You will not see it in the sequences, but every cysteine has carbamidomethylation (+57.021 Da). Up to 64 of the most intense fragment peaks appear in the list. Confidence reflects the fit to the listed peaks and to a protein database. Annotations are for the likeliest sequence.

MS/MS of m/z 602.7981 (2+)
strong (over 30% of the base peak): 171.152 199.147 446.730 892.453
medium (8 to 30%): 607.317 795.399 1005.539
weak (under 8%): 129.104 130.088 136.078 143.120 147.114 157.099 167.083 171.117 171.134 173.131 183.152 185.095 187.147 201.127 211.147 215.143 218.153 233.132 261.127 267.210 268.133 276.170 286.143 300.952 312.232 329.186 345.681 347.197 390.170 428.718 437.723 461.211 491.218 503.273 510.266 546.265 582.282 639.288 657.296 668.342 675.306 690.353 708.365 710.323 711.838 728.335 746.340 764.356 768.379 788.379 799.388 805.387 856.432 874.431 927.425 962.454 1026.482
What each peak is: y6 668.342, y7 +M 799.388, y8 +Y 962.454, a2 215.143, imm Y 136.078
Best hit: ELYMTAAYSR
Estimated probability: 0.90
Theoretical neutral mass: 1203.5594 Da; Explained intensity: 2%; Bond coverage: 3 of 9; Protein: ATP-dependent DNA helicase (pcrA, A0A2X0S2N2); Protein positions: 612-621; Taxon: Brochothrix thermosphacta; Residues whose order the peaks leave open: E1-L2, T5-R10

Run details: The digesting enzyme was trypsin. Setup: Q Exactive HF-X, HCD.